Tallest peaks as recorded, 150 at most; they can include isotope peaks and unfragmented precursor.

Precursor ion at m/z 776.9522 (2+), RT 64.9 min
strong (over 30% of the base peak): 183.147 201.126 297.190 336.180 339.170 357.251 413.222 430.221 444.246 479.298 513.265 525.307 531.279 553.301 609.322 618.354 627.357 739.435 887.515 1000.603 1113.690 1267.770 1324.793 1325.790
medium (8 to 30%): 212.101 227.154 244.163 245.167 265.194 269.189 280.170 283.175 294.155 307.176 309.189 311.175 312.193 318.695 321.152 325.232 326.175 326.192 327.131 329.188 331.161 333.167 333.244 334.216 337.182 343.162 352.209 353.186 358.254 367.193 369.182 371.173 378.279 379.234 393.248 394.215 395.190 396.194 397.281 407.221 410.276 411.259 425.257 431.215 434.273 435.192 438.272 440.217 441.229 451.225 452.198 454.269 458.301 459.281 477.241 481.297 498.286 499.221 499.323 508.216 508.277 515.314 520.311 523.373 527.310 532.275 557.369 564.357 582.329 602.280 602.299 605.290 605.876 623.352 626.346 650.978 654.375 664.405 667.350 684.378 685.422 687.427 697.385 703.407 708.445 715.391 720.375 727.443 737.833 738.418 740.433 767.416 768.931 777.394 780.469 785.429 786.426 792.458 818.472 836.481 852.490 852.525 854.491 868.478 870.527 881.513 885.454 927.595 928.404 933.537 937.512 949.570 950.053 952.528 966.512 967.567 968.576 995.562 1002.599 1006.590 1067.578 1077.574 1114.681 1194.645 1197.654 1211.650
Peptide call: DLGGPIITTQVTIPK [99%]
Chemical formula: C70H121N17O22
Theoretical neutral mass: 1551.8872 Da
Precursor error: +1.7 ppm
Intensity explained: 26%
Cleavages seen: 12 of 14
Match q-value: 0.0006
Precursor neutral mass: 1551.890 Da
Labelled peaks:
| m/z | ion |
|---|---|
| 201.126 | a2 |
| 244.163 | y2 |
| 312.193 | int. TIP |
| 331.161 | int. TTQ |
| 343.162 | b4 |
| 357.251 | y3 |
| 358.254 | y3+i |
| 411.259 | int. VTIP |
| 440.217 | b5 |
| 444.246 | int. ITTQ |
| 458.301 | y4 |
| 525.307 | a6 |
| 553.301 | b6 |
| 557.369 | y5 |
| 605.876 | y11²⁺ |
| 654.375 | y13-NH3²⁺ |
| 685.422 | y6 |
| 739.435 | a8 |
| 740.433 | a8+i |
| 767.416 | b8 |
| 868.478 | b9 |
| 887.515 | y8 |
| 1000.603 | y9 |
| 1113.690 | y10 |
| 1267.770 | y12 |
| 1324.793 | y13 |
| 1325.790 | y13+i |

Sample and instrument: Experimental condition: organism: adeno-associated virus (recombinant vector); strain: AAV serotype 5; material: purified recombinant AAV vector preparation. Digested with Asp-N. Acquisition was done on timsTOF fleX MALDI-2.